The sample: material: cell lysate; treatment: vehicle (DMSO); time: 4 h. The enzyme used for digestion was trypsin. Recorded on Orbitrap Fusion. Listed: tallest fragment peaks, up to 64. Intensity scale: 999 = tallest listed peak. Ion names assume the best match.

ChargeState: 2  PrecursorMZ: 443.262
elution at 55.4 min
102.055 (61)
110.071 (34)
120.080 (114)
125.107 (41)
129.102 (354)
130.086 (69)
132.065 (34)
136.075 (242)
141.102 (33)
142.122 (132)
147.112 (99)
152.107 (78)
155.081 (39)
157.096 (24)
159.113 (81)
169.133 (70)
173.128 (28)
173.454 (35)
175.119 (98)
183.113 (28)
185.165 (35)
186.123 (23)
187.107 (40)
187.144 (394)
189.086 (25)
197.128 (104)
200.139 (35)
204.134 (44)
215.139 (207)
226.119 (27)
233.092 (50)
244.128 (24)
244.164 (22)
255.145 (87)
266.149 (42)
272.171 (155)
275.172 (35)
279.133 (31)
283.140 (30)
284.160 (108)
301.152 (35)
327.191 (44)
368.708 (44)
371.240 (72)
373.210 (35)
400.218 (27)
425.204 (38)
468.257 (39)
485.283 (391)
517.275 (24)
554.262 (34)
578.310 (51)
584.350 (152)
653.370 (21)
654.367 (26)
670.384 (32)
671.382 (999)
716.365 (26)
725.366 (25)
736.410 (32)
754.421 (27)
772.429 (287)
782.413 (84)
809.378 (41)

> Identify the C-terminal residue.
R = arginine.

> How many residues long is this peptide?
The peptide has 8 residues.

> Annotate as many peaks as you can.
int SV-CO = 159.113, y1 = 175.119, int SV = 187.107, a2 = 187.144, int TS = 189.086, b2-H2O = 197.128, b2 = 215.139, y2-NH3 = 255.145, y2 = 272.171, int SVN-H2O = 283.140, b3-H2O = 284.160, int SVN = 301.152, y6-H2O++ = 327.191, y3 = 371.240, int SVNV = 400.218, y4-NH3 = 468.257, y4 = 485.283, y5 = 584.350, y6-H2O = 653.370, y6 = 671.382, y7-H2O = 754.421, y7 = 772.429

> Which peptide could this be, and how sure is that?
LTSVNVPR
Match confidence: secure